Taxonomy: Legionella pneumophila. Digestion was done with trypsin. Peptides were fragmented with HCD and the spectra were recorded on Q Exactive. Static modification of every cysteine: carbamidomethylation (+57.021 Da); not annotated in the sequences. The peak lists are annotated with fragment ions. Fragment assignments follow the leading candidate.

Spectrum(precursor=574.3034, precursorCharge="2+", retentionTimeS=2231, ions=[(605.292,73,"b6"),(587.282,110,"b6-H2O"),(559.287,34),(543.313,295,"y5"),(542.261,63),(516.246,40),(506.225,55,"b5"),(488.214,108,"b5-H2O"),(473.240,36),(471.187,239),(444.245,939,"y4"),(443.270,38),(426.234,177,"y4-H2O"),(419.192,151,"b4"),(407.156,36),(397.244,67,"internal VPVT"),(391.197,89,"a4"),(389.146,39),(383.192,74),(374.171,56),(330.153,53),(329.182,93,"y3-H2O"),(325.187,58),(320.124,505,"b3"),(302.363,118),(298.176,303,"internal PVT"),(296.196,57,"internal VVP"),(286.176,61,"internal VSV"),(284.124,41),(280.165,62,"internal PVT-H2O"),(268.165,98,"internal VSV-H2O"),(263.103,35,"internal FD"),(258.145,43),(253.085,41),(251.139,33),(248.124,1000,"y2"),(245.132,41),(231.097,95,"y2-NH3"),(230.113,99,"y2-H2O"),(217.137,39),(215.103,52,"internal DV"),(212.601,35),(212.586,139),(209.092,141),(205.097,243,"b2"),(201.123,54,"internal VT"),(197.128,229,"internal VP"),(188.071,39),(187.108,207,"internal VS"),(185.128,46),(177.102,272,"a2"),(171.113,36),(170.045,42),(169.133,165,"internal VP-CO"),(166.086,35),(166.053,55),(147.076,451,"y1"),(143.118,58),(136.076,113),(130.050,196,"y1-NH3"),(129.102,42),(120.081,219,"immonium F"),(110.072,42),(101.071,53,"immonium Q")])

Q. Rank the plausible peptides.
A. {"GFDVSVVPVTQ": "near certain, 99%"}